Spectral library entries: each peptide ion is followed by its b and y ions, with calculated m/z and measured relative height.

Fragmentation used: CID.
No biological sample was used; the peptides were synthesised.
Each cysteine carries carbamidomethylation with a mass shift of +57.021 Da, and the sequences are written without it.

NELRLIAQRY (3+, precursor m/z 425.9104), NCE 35
182.081 1 y1+
233.624 1 y3++
244.093 16 b2+
269.143 10 y4++
313.685 4 b5++
325.685 4 y5++
338.182 2 y2+
357.177 10 b3+
370.227 15 b6++
405.745 4 b7++
460.277 13 y7++
466.241 15 y3+
513.278 1 b4+
516.819 100 y8++
537.278 59 y4+
547.825 2 b9++
581.341 9 y9++
626.362 7 b5+
650.362 2 y5+
739.446 2 b6+

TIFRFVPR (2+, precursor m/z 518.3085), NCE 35
175.119 21 y1+
215.139 13 b2+
272.172 40 y2+
337.708 6 y5++
362.207 3 b3+
371.240 16 y3+
411.243 20 y6++
431.253 2 b7++
467.785 9 y7++
665.377 13 b5+
674.410 2 y5+
764.445 100 b6+
821.478 4 y6+
861.498 20 b7+

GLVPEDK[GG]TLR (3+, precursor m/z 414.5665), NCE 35
171.113 11 b2+
270.181 17 b3+
316.198 1 y4++
373.711 1 y5++
389.251 2 y3+
427.224 1 b7++
477.748 4 b8++
486.759 100 y7++
536.293 56 y8++

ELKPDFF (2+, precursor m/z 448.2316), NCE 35
166.086 100 y1+
243.134 2 b2+
313.155 12 y2+
371.229 27 b3+
383.710 5 y6++
525.234 20 y4+
583.309 4 b5+
653.329 11 y5+
730.377 5 b6+

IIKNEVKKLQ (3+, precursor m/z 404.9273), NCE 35
147.076 4 y1+
227.175 8 b2+
299.682 2 b5++
308.213 31 y5++
349.216 1 b6++
372.734 4 y6++
388.255 3 y3+
429.756 6 y7++
469.313 2 b4+
477.311 3 b8++
493.803 100 y8++
516.350 8 y4+
533.853 6 b9++
550.345 38 y9++
598.356 8 b5+
858.504 2 y7+

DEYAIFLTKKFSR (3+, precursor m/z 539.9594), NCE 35
245.077 9 b2+
383.732 1 y6++
408.140 3 b3+
409.219 3 y3+
440.274 2 y7++
479.177 3 b4+
513.808 14 y8++
570.350 11 y9++
605.869 24 y10++
678.864 2 b11++
687.401 100 y11++
751.922 1 y12++

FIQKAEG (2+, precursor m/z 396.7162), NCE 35
205.082 1 y2+
261.160 42 b2+
323.182 2 y6++
359.200 23 b6++
389.218 5 b3+
404.214 8 y4+
517.313 1 b4+
532.273 100 y5+
588.350 3 b5+
645.357 3 y6+
717.393 3 b6+

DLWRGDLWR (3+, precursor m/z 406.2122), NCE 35
229.118 9 b2+
361.198 3 y2+
428.719 1 b7++
474.282 2 y3+
494.759 100 y7++

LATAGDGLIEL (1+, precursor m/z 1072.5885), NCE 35
414.235 5 b5+
529.262 15 b6+
544.334 2 y5+
586.283 11 b7+
659.361 3 y6+
699.367 69 b8+
716.383 22 y7+
787.420 17 y8+
812.451 100 b9+
888.467 28 y9+
941.494 92 b10+
959.504 8 y10+